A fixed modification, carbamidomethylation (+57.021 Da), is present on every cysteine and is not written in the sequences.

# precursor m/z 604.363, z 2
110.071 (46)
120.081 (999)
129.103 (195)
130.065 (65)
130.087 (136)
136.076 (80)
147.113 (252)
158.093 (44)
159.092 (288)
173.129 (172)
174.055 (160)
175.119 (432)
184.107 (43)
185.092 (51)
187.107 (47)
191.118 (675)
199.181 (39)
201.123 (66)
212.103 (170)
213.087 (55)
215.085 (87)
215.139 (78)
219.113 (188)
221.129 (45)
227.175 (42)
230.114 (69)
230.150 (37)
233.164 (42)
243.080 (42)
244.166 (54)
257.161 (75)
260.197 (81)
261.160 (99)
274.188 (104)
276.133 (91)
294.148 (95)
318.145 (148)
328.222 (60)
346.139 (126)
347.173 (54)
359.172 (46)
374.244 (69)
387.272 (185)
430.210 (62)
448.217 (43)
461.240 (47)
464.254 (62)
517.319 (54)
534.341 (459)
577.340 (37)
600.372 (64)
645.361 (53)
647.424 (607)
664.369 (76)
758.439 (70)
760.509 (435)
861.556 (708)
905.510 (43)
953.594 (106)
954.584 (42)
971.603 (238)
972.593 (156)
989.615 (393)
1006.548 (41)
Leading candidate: AFQTLLFLVR, almost certain, 99%
Theoretical neutral mass: 1206.7125 Da
Intensity explained: 69%
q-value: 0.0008
Observed mass: 1206.711 Da
Stretches of unproven order: A1-F2
Marked peaks: {"120.081": "F immonium", "158.093": "y1-NH3", "175.119": "y1", "191.118": "a2", "199.181": "LL-CO internal", "212.103": "QT-H2O internal", "215.139": "TL internal", "219.113": "b2", "227.175": "LL internal", "230.114": "QT internal", "233.164": "LF-CO internal", "257.161": "y2-NH3", "261.160": "LF internal", "274.188": "y2", "276.133": "FQ internal", "328.222": "TLL internal", "347.173": "b3", "374.244": "LLF internal", "387.272": "y3", "430.210": "b4-H2O", "448.217": "b4", "517.319": "y4-NH3", "534.341": "y4", "647.424": "y5", "760.509": "y6", "861.556": "y7", "971.603": "y8-H2O", "972.593": "y8-NH3", "989.615": "y8"}

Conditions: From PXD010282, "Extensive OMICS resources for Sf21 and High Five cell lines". Species listed for the study: Spodoptera frugiperda and Trichoplusia ni. Sample details: strain: Sf21; material: cells; extract: tryptic peptides, high pH reversed-phase prefractionated; method: MaxQuant Andromeda peak list, HCD FTMS. Protease: trypsin. Peaks come from MaxQuant's processed lists, in which most multiply charged fragments are given as 1+.